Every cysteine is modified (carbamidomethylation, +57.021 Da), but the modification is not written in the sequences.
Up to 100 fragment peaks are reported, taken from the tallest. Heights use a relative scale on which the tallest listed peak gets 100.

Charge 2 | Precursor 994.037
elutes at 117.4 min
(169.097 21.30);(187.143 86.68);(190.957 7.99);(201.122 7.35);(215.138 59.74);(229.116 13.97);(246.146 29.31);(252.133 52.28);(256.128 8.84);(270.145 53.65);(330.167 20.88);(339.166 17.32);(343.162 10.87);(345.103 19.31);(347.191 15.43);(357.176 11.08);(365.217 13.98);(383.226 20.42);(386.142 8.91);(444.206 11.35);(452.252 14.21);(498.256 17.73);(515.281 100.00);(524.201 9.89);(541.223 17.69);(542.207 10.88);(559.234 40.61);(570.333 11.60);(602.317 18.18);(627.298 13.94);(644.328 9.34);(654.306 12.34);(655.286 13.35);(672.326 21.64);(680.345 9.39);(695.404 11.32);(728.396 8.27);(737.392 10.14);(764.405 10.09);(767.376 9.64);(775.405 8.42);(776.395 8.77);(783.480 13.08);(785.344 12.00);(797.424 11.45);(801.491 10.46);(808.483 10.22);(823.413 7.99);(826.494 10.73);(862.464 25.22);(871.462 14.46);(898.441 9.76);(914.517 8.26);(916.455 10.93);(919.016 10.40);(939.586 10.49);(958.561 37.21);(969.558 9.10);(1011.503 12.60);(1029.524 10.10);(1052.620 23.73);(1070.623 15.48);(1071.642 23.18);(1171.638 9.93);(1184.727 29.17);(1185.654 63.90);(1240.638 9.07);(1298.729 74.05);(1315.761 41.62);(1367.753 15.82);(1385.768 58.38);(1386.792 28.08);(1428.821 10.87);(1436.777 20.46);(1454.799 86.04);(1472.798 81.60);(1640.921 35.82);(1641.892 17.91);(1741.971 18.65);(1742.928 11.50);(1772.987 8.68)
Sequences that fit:
* TLDNDIMLIKLASP[Oxidation]VTLN (0.70)
Neutral mass: 1986.059 Da
Annotation: a2 (187.14) | internal VT (201.12) | b2 (215.14) | y2-NH3 (229.12) | y2 (246.15) | b3 (330.17) | internal LDN (343.16) | internal DND (345.10) | y3 (347.19) | b4 (444.21) | b5-H2O (541.22) | b5-NH3 (542.21) | b5 (559.23) | a6 (644.33) | b6-H2O (654.31) | b6-NH3 (655.29) | b6 (672.33) | b7-H2O (785.34) | b16-H2O²⁺ (862.46) | b16²⁺ (871.46) | b8-H2O (898.44) | b8 (916.46) | b17-H2O²⁺ (919.02) | y9 (958.56) | b9-H2O (1011.50) | b9 (1029.52) | y10 (1071.64) | y11 (1184.73) | y12-NH3 (1298.73) | y12 (1315.76) | y13 (1428.82) | b15 (1640.92) | b16 (1741.97)

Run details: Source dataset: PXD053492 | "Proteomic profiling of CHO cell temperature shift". Organism(s): Cricetulus griseus. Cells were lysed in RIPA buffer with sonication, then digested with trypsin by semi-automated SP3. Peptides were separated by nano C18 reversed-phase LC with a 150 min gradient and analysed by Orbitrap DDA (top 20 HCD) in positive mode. Sample conditions: strain: CHO-K1 (monoclonal antibody producing); material: cells; medium: SFM-II; treatment: 37 °C (no shift). The digesting enzyme was trypsin. Instrument: Orbitrap Eclipse (fragmentation by HCD).